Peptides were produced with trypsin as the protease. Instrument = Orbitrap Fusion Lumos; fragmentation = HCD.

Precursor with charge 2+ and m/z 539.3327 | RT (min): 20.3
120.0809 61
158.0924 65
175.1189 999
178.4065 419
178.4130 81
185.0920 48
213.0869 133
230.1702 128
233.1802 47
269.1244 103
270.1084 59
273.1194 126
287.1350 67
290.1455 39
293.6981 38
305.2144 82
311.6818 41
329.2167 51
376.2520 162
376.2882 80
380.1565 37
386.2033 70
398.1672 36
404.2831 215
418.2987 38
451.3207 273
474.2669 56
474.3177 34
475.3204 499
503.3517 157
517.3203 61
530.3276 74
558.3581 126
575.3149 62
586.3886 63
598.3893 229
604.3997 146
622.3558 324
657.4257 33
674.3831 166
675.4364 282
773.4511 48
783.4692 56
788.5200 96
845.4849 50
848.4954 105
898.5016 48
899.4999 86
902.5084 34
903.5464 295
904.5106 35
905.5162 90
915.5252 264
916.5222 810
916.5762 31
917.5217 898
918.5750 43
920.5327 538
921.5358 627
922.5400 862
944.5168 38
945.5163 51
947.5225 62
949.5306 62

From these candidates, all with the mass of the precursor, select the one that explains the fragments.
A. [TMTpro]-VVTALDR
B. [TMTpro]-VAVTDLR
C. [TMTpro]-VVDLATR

A; [TMTpro]-VVTALDR. Count of matched b and y ions: 11 for A, 6 for B and 6 for C.

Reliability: confident, 98%
Explained peaks:
y1: 175.1189
y2: 290.1455
y4: 474.2669
y5: 575.3149
y6: 674.3831
b1: 404.2831
b2: 503.3517
b3: 604.3997
b4: 675.4364
b5: 788.5200
b6: 903.5464
y1-NH3: 158.0924
y2-NH3: 273.1194
y3-NH3: 386.2033
b3-H2O: 586.3886
b4-H2O: 657.4257
a1: 376.2882
prec-H2O^2: 530.3276
whole tag: 305.2144